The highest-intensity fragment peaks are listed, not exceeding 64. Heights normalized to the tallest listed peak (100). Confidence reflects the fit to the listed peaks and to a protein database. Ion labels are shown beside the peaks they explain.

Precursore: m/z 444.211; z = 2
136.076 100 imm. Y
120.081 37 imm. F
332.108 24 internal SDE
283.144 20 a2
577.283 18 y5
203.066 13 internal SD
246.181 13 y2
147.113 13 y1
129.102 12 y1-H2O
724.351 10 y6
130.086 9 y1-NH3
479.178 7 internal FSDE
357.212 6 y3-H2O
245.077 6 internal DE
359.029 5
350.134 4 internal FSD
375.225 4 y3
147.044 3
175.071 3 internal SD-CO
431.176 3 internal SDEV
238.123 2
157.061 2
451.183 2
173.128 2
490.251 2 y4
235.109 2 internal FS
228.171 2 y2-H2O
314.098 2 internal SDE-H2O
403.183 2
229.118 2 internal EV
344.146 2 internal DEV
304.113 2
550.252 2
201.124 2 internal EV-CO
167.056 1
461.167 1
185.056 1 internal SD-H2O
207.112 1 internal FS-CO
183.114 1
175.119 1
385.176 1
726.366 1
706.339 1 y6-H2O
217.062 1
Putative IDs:
#1 YFSDEVK: near certain
Modified residues: none
Elemental formula: C41H58N8O14
Monoisotopic mass: 886.4072 Da
Matched intensity: 91%
Measured neutral mass: 886.407 Da
Residues whose order the peaks leave open: none

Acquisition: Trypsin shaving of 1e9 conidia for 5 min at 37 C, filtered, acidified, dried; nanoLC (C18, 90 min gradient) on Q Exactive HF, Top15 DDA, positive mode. The sample: material: conidial surface peptides (trypsin shaving); medium: potato dextrose agar. The proteins were cleaved with trypsin. Measurements were performed with Q Exactive HF as the instrument.